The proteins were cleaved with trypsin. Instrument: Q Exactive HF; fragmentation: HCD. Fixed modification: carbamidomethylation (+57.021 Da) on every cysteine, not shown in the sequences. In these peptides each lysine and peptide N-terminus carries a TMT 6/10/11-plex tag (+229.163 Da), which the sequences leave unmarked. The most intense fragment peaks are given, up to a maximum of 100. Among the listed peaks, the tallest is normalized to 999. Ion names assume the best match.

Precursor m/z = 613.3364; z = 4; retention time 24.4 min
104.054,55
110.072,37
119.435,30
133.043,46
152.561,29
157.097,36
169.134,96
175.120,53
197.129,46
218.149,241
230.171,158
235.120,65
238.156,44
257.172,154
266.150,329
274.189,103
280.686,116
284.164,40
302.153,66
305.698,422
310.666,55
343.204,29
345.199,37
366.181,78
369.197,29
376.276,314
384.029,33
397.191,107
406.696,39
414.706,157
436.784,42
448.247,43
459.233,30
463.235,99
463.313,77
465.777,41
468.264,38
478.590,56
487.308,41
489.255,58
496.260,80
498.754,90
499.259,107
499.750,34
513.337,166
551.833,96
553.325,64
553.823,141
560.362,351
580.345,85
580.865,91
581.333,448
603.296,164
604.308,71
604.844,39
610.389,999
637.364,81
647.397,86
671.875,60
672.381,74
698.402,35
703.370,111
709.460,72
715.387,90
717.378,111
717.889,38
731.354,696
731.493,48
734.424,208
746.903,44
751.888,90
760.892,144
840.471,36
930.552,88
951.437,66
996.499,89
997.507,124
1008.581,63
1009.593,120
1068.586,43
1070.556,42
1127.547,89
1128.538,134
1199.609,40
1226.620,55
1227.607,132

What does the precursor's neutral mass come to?
2449.316 Da [(m/z − 1.00728) × 4].

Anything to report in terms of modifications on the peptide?
None to report.

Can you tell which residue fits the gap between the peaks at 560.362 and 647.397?
The gap amounts to 87.035; the matching residue is serine (S) at residue mass 87.032.

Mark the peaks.
y1 (376.276) | y2 (463.313) | y3 (560.362) | y3++ (280.686) | y4 (647.397) | y5 (734.424) | y7 (930.552) | y7++ (465.777) | b4++ (436.784) | b5++ (487.308) | b6++ (551.833) | b7++ (580.345) | b8++ (637.364) | b9++ (717.378) | b10++ (760.892) | b10-H2O++ (751.888) | SPV-H2O internal (266.150) | SPV internal (284.164) | Imm-C(cam) (133.043) | tag ion (230.171)

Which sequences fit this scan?
1) KDAVTEGNCSPVSSPSK | 0.99